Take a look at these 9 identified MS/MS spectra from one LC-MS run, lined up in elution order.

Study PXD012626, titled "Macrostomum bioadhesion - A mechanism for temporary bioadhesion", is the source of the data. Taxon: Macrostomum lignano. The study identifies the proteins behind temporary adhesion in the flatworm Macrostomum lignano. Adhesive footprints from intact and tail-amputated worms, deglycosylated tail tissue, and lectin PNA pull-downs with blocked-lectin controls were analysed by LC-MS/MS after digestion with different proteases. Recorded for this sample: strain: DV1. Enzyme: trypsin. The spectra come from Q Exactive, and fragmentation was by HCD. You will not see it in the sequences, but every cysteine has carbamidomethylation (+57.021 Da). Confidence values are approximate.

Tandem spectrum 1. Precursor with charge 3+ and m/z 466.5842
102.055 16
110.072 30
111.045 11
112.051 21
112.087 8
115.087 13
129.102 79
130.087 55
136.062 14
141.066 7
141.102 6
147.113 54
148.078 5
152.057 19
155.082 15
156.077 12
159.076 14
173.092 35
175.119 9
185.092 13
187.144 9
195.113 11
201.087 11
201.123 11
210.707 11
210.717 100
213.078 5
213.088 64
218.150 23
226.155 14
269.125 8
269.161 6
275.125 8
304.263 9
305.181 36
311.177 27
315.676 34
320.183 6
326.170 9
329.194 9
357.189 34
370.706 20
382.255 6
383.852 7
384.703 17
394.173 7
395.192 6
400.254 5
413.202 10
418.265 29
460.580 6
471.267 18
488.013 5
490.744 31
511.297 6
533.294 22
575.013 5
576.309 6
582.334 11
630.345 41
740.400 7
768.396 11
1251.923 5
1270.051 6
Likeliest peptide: AERPKGEPDISAK
How sure: very high
Theoretical neutral mass: 1396.7310 Da | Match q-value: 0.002 | Termini: one end was not made by the enzyme
Peak assignments: imm(E) 102.06; imm(R-17) 112.09; y1-18 129.10; y1-17 130.09; int. SA-18 141.07; y1 147.11; int. SA 159.08; a2 173.09; int. PD-28 185.09; b2 201.09; y2-17 201.12; int. PD 213.09; y2 218.15; int. PK 226.16; y3 305.18; b6-18(2+) 311.18; y6(2+) 315.68; b6(2+) 320.18; int. PDI 326.17; a3 329.19; b3 357.19; int. RPK 382.26; b7(2+) 384.70; y4-18 400.25; int. PDIS 413.20; y4 418.27; parent-18(3+) 460.58; b9(2+) 490.74; int. ERPK 511.30; y5 533.29; b5 582.33; y6 630.35; a7 740.40; b7 768.40

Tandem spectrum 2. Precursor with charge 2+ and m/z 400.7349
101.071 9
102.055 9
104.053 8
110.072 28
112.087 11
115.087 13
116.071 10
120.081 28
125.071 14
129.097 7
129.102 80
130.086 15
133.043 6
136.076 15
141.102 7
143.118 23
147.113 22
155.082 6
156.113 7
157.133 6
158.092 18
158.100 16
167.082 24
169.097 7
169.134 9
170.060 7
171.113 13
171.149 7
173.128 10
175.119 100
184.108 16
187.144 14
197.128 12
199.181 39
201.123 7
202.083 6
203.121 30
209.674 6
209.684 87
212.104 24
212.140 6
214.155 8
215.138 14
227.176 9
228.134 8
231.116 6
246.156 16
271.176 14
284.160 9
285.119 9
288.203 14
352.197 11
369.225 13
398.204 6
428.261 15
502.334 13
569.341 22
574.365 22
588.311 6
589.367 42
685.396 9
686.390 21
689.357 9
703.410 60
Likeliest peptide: PNSTIIR
How sure: very high
Theoretical neutral mass: 799.4552 Da | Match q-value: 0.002 | Termini: one end was not made by the enzyme
Peak assignments: imm(R-17) 112.09; y1-17 158.09; y1 175.12; a2 184.11; b2 212.10; y2-17 271.18; y2 288.20; y4 502.33; y5 589.37; y6-18 685.40; y6-17 686.39; y6 703.41

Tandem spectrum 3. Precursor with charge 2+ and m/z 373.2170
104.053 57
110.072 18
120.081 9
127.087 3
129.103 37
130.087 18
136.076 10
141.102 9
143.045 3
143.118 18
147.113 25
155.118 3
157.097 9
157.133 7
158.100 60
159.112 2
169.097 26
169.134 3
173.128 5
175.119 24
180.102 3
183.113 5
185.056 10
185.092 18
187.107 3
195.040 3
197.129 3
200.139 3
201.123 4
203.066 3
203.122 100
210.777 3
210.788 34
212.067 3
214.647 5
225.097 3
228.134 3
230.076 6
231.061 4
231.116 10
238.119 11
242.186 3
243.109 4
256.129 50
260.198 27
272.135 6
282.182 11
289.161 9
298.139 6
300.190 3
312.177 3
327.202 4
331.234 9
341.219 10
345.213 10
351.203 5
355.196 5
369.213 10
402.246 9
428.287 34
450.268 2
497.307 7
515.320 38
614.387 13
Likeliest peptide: MVSPALK
How sure: very high
Theoretical neutral mass: 744.4204 Da | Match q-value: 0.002 | Termini: one end was not made by the enzyme
Peak assignments: imm(M) 104.05; y1-18 129.10; y1-17 130.09; int. PA-28 141.10; y1 147.11; int. SP-28 157.10; int. VS-28 159.11; int. PA 169.10; int. SP 185.09; int. VS 187.11; a2 203.12; y4(2+) 214.65; b2 231.12; int. SPA-18 238.12; y2-18 242.19; int. SPA 256.13; y2 260.20; int. PAL 282.18; y3 331.23; int. VSPA 355.20; int. SPAL 369.21; y4 428.29; y5-18 497.31; y5 515.32; y6 614.39

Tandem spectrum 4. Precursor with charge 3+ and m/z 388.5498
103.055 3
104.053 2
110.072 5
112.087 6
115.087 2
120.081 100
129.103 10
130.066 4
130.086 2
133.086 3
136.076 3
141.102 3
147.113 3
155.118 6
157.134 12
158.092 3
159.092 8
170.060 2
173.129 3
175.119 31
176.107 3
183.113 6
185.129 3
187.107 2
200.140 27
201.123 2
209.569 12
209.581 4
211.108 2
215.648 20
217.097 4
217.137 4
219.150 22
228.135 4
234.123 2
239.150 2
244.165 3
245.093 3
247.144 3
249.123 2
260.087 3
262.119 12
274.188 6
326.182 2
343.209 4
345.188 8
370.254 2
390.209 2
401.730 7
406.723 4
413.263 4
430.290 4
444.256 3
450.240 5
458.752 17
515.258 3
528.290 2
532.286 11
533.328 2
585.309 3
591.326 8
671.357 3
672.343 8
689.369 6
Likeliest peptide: VFNISGDVRR as its M+1 isotope
How sure: very high
Theoretical neutral mass: 1161.6255 Da | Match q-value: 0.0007
Peak assignments: imm(R-17) 112.09; imm(F) 120.08; y1-17 158.09; int. IS-28 173.13; y1 175.12; int. IS-18 183.11; int. NI-28 200.14; int. IS 201.12; y3(2+) 215.65; a2 219.15; int. NI 228.14; int. FN-28 234.12; b2 247.14; int. SGD 260.09; int. FN 262.12; y6(2+) 345.19; y7(2+) 401.73; y3-17 413.26; y3 430.29; y8-17(2+) 450.24; y8(2+) 458.75; y4-17 528.29; y9(2+) 532.29; y5-17 585.31; y6-18 671.36; y6-17 672.34; y6 689.37

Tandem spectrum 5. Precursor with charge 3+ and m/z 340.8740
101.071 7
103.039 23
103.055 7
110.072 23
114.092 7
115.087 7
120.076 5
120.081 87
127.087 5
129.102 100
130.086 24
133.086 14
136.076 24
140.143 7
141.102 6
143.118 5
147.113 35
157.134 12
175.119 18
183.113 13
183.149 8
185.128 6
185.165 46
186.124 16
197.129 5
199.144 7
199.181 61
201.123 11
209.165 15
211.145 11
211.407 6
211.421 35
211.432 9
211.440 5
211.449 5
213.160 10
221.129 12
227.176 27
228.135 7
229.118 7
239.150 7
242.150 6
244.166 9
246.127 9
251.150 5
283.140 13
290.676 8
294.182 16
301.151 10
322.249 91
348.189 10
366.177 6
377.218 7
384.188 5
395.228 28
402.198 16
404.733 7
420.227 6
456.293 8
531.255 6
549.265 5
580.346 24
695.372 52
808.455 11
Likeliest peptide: VLLDGKTFK
How sure: very high
Theoretical neutral mass: 1019.6015 Da | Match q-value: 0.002 | Termini: one end was not made by the enzyme
Peak assignments: imm(F) 120.08; y1-18 129.10; y1-17 130.09; y1 147.11; a2 185.17; b2 213.16; y5(2+) 290.68; y2 294.18; int. DGK 301.15; y6(2+) 348.19; y3-18 377.22; y3 395.23; int. DGKT 402.20; y7(2+) 404.73; y5 580.35; y6 695.37; y7 808.46

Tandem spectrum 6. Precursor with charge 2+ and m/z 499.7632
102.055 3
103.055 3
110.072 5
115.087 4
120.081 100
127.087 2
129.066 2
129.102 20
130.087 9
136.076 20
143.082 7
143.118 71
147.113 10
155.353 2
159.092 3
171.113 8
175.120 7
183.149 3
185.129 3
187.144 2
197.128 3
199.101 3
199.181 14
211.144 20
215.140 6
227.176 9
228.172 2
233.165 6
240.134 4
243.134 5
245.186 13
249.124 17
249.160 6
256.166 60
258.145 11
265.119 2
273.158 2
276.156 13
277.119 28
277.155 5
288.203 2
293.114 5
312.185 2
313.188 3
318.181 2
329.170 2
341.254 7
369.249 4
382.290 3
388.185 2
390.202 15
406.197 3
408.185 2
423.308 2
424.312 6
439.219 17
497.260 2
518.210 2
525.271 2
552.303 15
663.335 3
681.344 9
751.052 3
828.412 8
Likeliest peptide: GLFELYEK
How sure: very high
Theoretical neutral mass: 997.5120 Da | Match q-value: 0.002 | Termini: one end was not made by the enzyme
Peak assignments: imm(E) 102.06; imm(F) 120.08; y1-18 129.10; y1-17 130.09; imm(Y) 136.08; a2 143.12; y1 147.11; b2 171.11; int. EL-28 215.14; int. EL 243.13; int. FE-28 249.12; int. LY-28 249.16; y2-18 258.15; int. YE-28 265.12; y2 276.16; int. FE 277.12; int. LY 277.16; int. YE 293.11; b3 318.18; int. LFE 390.20; y6-17(2+) 406.20; y3 439.22; y4 552.30; y5-18 663.34; y5 681.34; y6 828.41

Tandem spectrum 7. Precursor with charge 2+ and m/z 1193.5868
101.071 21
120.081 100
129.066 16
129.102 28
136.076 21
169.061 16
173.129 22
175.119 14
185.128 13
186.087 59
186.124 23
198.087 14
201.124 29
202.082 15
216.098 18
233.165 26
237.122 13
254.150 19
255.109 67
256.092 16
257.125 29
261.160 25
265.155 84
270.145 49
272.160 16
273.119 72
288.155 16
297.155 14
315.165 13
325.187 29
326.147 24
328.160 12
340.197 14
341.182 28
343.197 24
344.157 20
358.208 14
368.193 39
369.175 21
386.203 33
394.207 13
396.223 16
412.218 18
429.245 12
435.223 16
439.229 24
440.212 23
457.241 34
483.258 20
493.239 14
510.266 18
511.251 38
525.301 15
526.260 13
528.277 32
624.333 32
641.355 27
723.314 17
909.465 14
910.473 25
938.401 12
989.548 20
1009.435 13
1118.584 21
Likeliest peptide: ANSLAALGKYEGGMGSAAGQSSLFV
How sure: high
Theoretical neutral mass: 2385.1635 Da | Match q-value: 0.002 | Termini: one end was not made by the enzyme
Peak assignments: imm(Q) 101.07; imm(F) 120.08; int. AG 129.07; imm(Y) 136.08; b2-17 169.06; int. SL-28 173.13; int. LA 185.13; b2 186.09; int. GK 186.12; int. QS-18 198.09; int. SL 201.12; int. NS 202.08; int. QS 216.10; int. LF-28 233.17; int. SLA-18 254.15; b3-18 255.11; b3-17 256.09; int. AGQ 257.13; int. LF 261.16; y2 265.16; int. SSL-18 270.15; int. SLA 272.16; b3 273.12; int. SSL 288.16; int. NSL-18 297.16; int. NSL 315.17; int. AAGQ 328.16; int. SLAA 343.20; int. AGQS 344.16; a4 358.21; b4-18 368.19; b4-17 369.18; b4 386.20; a5 429.25; int. SSLF 435.22; b5-18 439.23; b5-17 440.21; b5 457.24; b6-18 510.27; b6-17 511.25; b6 528.28; b7-17 624.33; b7 641.36; b10 989.55; b11 1118.58

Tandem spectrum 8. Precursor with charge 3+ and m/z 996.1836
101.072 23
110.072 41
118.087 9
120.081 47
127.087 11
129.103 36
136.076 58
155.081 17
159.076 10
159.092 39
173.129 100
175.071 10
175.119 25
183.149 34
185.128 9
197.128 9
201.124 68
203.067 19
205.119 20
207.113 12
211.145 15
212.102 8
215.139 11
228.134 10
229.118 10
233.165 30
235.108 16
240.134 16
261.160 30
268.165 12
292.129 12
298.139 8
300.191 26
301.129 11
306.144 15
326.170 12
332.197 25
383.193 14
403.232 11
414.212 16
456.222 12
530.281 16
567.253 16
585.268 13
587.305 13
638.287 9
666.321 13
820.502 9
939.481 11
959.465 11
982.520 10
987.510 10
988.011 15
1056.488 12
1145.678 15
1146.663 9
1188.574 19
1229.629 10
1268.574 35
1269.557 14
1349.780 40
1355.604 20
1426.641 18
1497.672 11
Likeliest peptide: TVVMDYLHSAAYQGTPLSRPVLGPIDSV
How sure: high
Theoretical neutral mass: 2985.5270 Da | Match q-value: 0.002 | Termini: one end was not made by the enzyme
Peak assignments: imm(Q) 101.07; imm(H) 110.07; y1 118.09; imm(Y) 136.08; a2 173.13; b2 201.12; y2 205.12; int. LGP 268.17; b3 300.19; int. AAY 306.14; int. PID 326.17; int. GPID 383.19; int. YLH 414.21; y5 530.28; y6 587.31; b8 959.47; b11 1188.57; y13 1349.78

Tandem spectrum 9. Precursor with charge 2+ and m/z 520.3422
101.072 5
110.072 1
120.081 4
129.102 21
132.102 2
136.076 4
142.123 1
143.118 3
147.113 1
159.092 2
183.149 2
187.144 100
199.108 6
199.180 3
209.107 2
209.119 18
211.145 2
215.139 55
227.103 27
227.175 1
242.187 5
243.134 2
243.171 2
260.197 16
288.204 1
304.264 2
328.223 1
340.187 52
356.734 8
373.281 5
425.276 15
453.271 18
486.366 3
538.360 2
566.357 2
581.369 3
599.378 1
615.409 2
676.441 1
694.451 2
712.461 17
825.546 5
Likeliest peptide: TLIPELIKL
How sure: very high
Theoretical neutral mass: 1038.6689 Da | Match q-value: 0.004 | Termini: one end was not made by the enzyme
Peak assignments: y1 132.10; int. IP-28 183.15; a2 187.14; int. PE-28 199.11; int. LI-28 199.18; int. IP 211.15; b2 215.14; int. PE 227.10; int. LI 227.18; y2-18 242.19; int. EL 243.13; y2-17 243.17; y2 260.20; b3 328.22; int. IPE 340.19; y6(2+) 356.73; y3 373.28; b4 425.28; int. LIPE 453.27; y4 486.37; int. PELIK 581.37; y5 615.41; y6-18 694.45; y6 712.46; y7 825.55